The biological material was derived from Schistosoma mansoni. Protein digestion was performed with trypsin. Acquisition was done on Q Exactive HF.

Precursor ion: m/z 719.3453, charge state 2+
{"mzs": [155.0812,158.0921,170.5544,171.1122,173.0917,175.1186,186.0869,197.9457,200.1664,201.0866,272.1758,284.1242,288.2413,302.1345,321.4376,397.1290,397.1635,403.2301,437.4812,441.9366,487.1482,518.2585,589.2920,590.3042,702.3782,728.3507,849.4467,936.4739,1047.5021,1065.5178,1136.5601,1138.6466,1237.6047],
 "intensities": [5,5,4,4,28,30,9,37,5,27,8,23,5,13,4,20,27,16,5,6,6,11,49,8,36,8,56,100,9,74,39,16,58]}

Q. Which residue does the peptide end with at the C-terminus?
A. Arginine (R).

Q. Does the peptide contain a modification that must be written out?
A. The answer is no.

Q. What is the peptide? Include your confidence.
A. AETAESFLADLDR
Match confidence: high, 99%

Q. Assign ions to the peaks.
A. {"y1-NH3": 158.0921, "a2": 173.0917, "y1": 175.1186, "b2": 201.0866, "b3-H2O": 284.1242, "b3": 302.1345, "y3": 403.2301, "y4": 518.2585, "y5": 589.2920, "y6": 702.3782, "y7": 849.4467, "y8": 936.4739, "y9-H2O": 1047.5021, "y9": 1065.5178, "y10": 1136.5601, "y11": 1237.6047}

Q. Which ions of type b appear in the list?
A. b2 and b3.

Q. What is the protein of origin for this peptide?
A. Sorting nexin, putative (A0A3Q0KSM7), residues 336 to 348.

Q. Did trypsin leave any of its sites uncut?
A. Zero missed sites.

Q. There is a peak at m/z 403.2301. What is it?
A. m/z 403.2301 represents y3, namely the last 3 residues (LDR), charge 1+.